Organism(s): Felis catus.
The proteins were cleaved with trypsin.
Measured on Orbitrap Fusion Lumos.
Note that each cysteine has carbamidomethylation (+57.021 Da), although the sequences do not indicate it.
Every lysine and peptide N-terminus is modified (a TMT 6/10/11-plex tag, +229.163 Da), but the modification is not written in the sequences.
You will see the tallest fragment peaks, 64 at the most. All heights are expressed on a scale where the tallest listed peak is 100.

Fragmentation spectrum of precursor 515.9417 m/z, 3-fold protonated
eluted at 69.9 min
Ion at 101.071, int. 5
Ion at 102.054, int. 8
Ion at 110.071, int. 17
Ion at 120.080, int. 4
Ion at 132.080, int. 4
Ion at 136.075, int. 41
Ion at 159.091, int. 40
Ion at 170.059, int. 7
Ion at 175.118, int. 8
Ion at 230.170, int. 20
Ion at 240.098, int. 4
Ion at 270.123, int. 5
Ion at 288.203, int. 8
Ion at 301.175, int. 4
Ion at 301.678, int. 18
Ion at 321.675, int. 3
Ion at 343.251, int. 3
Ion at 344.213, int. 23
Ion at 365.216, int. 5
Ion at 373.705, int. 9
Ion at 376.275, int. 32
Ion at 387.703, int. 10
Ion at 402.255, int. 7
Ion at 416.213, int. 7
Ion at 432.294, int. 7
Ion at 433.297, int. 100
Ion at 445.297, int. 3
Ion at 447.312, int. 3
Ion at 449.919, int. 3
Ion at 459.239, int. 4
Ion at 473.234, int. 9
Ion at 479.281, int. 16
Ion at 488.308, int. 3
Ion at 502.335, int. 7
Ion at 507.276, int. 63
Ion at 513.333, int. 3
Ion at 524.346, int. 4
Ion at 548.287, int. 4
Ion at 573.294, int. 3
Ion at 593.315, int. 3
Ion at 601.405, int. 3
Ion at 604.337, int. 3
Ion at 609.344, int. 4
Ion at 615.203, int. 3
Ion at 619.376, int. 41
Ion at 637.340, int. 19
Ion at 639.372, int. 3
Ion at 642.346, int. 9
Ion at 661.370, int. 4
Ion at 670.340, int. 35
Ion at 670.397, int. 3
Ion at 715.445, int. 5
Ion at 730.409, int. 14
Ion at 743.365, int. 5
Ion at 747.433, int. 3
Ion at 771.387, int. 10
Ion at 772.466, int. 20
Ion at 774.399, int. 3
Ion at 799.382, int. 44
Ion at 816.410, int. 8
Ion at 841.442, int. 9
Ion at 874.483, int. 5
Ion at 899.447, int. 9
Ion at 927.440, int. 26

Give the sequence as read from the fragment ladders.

The precursor appears at m/z 515.9417 with charge 3+; its neutral mass is 1544.803 Da.

Reading from the C-terminal end, the y series starts at water plus a proton (19.018):
y1 376.275: +357.257 = K(+229.16)
y2 433.297: +57.022 = G
y3 619.376: +186.079 = W
y4 747.433: +128.057 = Q
Beyond the last y ion, up to the whole peptide (MH+): 798.38 = a gap, not read here

b series (read from the N-terminus; start 1.007, a proton):
b1 344.213: +343.206 = N with the terminal +229.16
b2 507.276: +163.063 = Y
b3 670.340: +163.064 = Y
b4 799.382: +129.042 = E
b5 927.440: +128.058 = Q
Beyond the last b ion, up to the whole peptide (MH+, less water): 600.36 = a gap, not read here

Peptide match NYYEQWGK; calc. mass 1544.803 Da.

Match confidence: firm, 99%
Fragment ions: 101.071 imm. Q, 102.054 imm. E, 136.075 imm. Y, 159.091 imm. W, 230.170 cleaved tag, 301.678 y3-NH3^2+, 344.213 b1, 376.275 y1, 433.297 y2, 479.281 a2, 507.276 b2, 619.376 y3, 642.346 a3, 670.340 b3, 730.409 y4-NH3, 747.433 y4, 771.387 a4, 799.382 b4, 899.447 a5, 927.440 b5